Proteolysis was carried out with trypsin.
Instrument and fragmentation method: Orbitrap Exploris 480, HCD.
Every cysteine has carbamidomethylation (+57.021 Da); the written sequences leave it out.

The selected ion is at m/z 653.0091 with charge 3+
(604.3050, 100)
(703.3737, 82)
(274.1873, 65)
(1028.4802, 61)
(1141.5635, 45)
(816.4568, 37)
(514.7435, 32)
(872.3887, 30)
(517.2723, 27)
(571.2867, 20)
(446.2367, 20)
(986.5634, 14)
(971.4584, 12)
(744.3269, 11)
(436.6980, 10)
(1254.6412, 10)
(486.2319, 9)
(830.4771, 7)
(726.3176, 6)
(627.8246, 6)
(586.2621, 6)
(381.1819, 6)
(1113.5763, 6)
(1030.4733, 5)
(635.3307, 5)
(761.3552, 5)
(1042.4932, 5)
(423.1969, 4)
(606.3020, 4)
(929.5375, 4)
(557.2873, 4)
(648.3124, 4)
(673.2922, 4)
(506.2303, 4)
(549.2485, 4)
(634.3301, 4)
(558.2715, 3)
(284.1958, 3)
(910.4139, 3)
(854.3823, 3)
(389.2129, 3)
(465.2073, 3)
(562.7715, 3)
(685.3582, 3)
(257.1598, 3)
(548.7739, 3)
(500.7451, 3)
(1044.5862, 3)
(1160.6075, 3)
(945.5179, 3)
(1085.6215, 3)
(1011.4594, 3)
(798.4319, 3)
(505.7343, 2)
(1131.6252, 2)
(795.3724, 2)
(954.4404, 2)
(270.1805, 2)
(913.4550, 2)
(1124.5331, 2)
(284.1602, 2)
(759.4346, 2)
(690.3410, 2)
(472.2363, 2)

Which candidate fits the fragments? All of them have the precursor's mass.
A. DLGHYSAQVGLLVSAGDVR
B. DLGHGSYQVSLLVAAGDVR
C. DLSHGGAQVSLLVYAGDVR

Best fit: A

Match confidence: 99%
Ions assigned: y_2-NH3 257.1598 | internal VGL 270.1805 | y_2 274.1873 | internal GLL 284.1958 | y_3 389.2129 | b_4 423.1969 | b_8++ 436.6980 | y_4 446.2367 | b_9++ 486.2319 | b_10-H2O++ 505.7343 | b_10-NH3++ 506.2303 | b_10++ 514.7435 | y_5 517.2723 | b_11-NH3++ 562.7715 | b_11++ 571.2867 | b_5 586.2621 | y_6 604.3050 | b_12++ 627.8246 | b_6 673.2922 | y_7-H2O 685.3582 | y_7 703.3737 | b_7-H2O 726.3176 | b_7 744.3269 | y_8 816.4568 | b_8-H2O 854.3823 | b_8 872.3887 | y_9 929.5375 | b_9 971.4584 | y_10 986.5634 | b_10-NH3 1011.4594 | b_10 1028.4802 | y_11 1085.6215 | b_11-NH3 1124.5331 | b_11 1141.5635 | b_12 1254.6412
Probably mixed in: KGAFVVGSAAGVDFVMGDAR (3+), giving y_5 549.2485 | y_6 648.3124 | y_8 910.4139 | b_11 945.5179 | b_12 1044.5862